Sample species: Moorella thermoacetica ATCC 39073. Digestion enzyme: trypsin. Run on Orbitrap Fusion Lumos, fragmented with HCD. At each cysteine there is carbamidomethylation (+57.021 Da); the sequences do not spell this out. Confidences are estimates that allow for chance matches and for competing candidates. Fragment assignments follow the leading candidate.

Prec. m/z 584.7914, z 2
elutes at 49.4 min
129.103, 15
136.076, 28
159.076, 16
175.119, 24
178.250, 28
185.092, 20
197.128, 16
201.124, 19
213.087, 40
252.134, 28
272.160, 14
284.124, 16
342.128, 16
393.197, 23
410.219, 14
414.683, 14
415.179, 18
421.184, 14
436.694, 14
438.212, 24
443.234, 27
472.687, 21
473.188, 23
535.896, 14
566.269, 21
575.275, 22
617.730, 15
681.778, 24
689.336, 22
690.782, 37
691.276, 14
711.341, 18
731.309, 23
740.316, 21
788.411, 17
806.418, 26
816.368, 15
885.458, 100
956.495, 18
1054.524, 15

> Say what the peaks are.
175.119 y_1 +R
689.336 y_5
788.411 y_6 +V
885.458 y_7 +P
443.234 y_7²⁺
956.495 y_8 +A
213.087 b_2 +DP
284.124 b_3 +A
185.092 a_2

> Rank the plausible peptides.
{"DPAPVQEWAR": 0.99}

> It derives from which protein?
5-methyltetrahydrofolate:corrinoid/iron-sulfur protein co-methyltransferase (acsE, Q46389), residues 23 to 32.

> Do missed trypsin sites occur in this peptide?
Missed sites: 0.

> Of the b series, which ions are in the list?
b2 and b3.

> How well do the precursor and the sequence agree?
From the calculated m/z, 584.7909, an error of +0.8 ppm follows.